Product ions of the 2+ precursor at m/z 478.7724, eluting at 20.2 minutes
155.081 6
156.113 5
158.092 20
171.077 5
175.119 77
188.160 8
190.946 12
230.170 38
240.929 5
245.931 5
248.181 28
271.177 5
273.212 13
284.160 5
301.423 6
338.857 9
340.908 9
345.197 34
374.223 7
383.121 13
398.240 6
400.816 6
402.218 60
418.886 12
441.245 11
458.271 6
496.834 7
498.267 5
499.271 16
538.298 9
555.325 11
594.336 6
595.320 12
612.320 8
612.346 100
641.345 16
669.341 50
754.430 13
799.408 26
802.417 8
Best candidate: (tmt)-DGPP(ox)GLR - very likely, 90%
Theoretical neutral mass: 955.5290 Da
Error: +1.3 ppm
Intensity explained: 71%
Cleavages seen: 6 of 6
Protein match: Collagen alpha-1(V) chain (Col5a1, O88207)
Location: 1050-1056
Protein's organism: Mus musculus
Neutral mass: 955.530 Da
Order not fixed by the main ion series: none
Fragment assignments: 175.12 -> y1 | 458.27 -> y4 | 555.33 -> y5 | 612.35 -> y6 | 345.20 -> b1 | 402.22 -> b2 | 499.27 -> b3 | 612.32 -> b4 | 669.34 -> b5 | 158.09 -> y1-NH3 | 271.18 -> y2-NH3 | 441.25 -> y4-NH3 | 538.30 -> y5-NH3 | 595.32 -> y6-NH3 | 374.22 -> a2 | 641.35 -> a5 | 155.08 -> int. GP | 171.08 -> int. P(ox)G | 284.16 -> int. P(ox)GL | 230.17 -> cleaved tag

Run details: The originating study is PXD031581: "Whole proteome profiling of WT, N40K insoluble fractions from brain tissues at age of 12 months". The sample was obtained from Mus musculus. Recorded for this sample: run type: fraction series; material: hippocampus; time: 12 months of age; extract: RIPA-insoluble fraction (8 M urea, 2% SDS); tmt mix: wild type and N40K transgenic; fraction: 25. Protein cleavage by trypsin. Tandem mass spectra were obtained on Q Exactive HF by means of HCD fragmentation.